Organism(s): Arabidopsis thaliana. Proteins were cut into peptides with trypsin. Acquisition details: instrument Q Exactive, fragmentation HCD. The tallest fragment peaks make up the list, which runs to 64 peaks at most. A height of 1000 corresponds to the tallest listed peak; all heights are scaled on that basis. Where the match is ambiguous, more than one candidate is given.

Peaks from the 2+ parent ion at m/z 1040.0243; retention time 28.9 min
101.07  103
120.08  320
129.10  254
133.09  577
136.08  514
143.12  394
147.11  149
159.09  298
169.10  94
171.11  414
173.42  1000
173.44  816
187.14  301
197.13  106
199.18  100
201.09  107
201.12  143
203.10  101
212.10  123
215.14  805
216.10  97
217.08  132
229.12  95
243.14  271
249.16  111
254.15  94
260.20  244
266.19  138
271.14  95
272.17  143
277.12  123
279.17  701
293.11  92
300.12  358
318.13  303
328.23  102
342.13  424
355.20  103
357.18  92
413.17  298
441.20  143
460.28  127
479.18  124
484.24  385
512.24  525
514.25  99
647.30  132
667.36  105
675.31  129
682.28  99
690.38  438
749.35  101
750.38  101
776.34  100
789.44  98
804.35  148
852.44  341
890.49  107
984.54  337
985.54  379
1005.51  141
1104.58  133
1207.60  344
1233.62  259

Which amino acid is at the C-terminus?
It is lysine (K).

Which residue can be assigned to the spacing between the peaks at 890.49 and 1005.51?
Observed 115.02, residue mass 115.03, matched to aspartate (D).

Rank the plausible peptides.
1. AVTTDTSGIEVDTVTEAELK, 99%

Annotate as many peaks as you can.
129.10	y1-H2O
143.12	a2
147.11	y1
171.11	b2
254.15	b3-H2O
260.20	y2
272.17	b3
355.20	b4-H2O
460.28	y4
690.38	y6
789.44	y7
890.49	y8
1005.51	y9
1104.58	y10
1233.62	y11

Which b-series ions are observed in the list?
b2 and b3.

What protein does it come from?
Plastidial pyruvate kinase 1, chloroplastic (PKP1, Q9LIK0), residues 90 to 109; number of other genes with the same peptide: 3.

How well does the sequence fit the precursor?
Theoretical m/z 1040.0206; mass error +3.5 ppm.

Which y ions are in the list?
y1, y2, y4, y6, y7, y8, y9, y10 and y11.